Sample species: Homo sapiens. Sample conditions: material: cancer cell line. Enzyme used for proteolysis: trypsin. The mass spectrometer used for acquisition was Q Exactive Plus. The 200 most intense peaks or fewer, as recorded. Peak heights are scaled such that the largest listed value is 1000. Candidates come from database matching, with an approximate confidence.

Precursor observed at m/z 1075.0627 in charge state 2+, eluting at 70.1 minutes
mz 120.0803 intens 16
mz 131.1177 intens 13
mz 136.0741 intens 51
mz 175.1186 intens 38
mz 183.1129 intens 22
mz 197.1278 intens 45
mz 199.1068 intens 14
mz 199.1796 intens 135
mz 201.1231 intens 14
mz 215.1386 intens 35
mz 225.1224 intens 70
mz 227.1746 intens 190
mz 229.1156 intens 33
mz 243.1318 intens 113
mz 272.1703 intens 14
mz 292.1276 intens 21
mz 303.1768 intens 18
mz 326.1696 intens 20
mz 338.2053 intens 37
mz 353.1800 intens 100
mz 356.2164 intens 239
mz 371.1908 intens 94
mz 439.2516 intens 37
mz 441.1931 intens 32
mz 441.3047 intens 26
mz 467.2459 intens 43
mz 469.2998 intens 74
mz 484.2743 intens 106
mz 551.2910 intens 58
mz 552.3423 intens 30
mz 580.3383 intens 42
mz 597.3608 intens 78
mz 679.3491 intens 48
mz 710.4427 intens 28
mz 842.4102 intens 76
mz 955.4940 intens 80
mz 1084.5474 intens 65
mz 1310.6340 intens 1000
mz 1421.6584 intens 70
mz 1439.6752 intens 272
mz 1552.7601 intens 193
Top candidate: LLELQLEPEELYQTFQR [99%]
Mods: none | Calculated monoisotopic mass: 2148.1103 Da | Precursor mass error: +0.3 ppm | Explained intensity: 90% | Backbone bonds with an ion: 13 of 16 | Protein's organism: Homo sapiens | Order taken from the database: P8-E9, T14-F15
Peak labels:
mz,ion
175.12,y1
303.18,y2
551.29,y4
679.35,y5
842.41,y6
955.49,y7
1084.55,y8
1310.63,y10
1439.68,y11
1552.76,y12
227.17,b2
356.22,b3
469.30,b4
597.36,b5
710.44,b6
1421.66,y11-H2O
338.21,b3-H2O
199.18,a2
441.30,a4
215.14,internal LE-CO
225.12,internal LE-H2O
243.13,internal LE
292.13,internal YQ
353.18,internal ELQ-H2O
371.19,internal ELQ
484.27,internal LELQ
120.08,Imm-F
136.07,Imm-Y